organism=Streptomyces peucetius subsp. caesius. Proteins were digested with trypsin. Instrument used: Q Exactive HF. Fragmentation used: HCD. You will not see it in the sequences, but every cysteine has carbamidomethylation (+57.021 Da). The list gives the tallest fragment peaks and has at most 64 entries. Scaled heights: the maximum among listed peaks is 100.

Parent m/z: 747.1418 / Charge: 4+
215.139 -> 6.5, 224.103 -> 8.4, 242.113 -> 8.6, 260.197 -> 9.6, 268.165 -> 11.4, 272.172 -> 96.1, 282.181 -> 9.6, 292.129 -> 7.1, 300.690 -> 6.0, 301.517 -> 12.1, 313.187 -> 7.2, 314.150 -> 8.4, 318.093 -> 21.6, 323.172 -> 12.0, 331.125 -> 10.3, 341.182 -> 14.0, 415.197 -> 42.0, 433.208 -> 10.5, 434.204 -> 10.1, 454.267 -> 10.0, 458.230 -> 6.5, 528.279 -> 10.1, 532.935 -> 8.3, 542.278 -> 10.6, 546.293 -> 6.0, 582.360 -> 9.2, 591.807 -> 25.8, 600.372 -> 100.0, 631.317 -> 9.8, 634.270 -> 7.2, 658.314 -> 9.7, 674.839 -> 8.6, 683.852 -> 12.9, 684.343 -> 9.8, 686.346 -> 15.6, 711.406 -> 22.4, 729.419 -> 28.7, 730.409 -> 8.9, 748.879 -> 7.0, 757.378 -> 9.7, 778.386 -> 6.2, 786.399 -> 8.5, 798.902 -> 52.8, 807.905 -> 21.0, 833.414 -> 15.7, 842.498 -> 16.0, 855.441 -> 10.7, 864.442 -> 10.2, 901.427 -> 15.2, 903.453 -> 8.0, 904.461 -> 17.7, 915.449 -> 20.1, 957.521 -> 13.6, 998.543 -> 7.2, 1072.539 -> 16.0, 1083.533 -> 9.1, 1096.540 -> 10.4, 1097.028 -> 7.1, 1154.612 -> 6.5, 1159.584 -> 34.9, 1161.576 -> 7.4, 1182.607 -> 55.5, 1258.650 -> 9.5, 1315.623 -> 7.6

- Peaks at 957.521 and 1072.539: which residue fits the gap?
  The observed gap, 115.018, agrees with the residue mass of aspartate (D), 115.027.

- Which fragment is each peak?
  260.20: y2 +LK, 600.37: y6, 300.69: y6(2+), 729.42: y7 +E, 842.50: y8 +I, 957.52: y9 +D, 1072.54: y10 +D, 1159.58: y11 +S, 1258.65: y12 +V, 282.18: b3 +APL, 631.32: b6 +PHD, 778.39: b7 +F, 915.45: b8 +H, 458.23: b8(2+), 1083.53: b10 +PA, 542.28: b10(2+), 1182.61: b11 +V, 591.81: b11(2+), 683.85: b13(2+) +PS, 757.38: b14(2+) +F, 807.91: b15(2+) +T, 864.44: b16(2+) +L, 215.14: y4-17(2+), 582.36: y6-18, 711.41: y7-18, 674.84: b13-18(2+), 798.90: b15-18(2+), 855.44: b16-18(2+), 1154.61: a11, 224.10: internal PGS-18, 242.11: internal PGS, 268.17: internal PAV, 318.09: internal SDD, 341.18: internal PGSV, 433.21: internal PSFT, 454.27: internal PGSVL, 546.29: internal PSFTL, 634.27: internal PHDFH

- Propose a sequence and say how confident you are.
  APLPHDFHPAVPSFTLVSDDIEPGSVLK
Posterior probability: 99%
Other candidates: none

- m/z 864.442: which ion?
  The ion at m/z 864.442 is b16(2+), corresponding to the first 16 residues (APLPHDFHPAVPSFTL), charge 2+.